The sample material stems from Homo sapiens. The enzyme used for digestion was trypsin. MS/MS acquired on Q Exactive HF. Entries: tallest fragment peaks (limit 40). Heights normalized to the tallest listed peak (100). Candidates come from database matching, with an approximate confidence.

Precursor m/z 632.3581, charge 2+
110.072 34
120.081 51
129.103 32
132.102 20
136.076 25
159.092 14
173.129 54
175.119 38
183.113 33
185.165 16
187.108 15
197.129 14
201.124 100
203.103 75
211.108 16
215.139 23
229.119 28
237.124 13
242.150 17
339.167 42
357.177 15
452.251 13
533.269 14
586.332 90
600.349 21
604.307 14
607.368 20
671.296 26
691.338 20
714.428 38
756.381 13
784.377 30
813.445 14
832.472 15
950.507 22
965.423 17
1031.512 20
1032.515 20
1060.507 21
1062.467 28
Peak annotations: 132.102: y1 +L, 813.445: y7, 950.507: y8 +H, 201.124: b2 +LS, 607.368: b5 +LHR, 229.119: y2-H2O, 183.113: b2-H2O, 173.129: a2, 110.072: imm. H
Peptide call: LSLHRPALEDL (0.99)
Monoisotopic mass: 1262.6983 Da; Explained intensity: 29%; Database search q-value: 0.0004; Observed mass: 1262.702 Da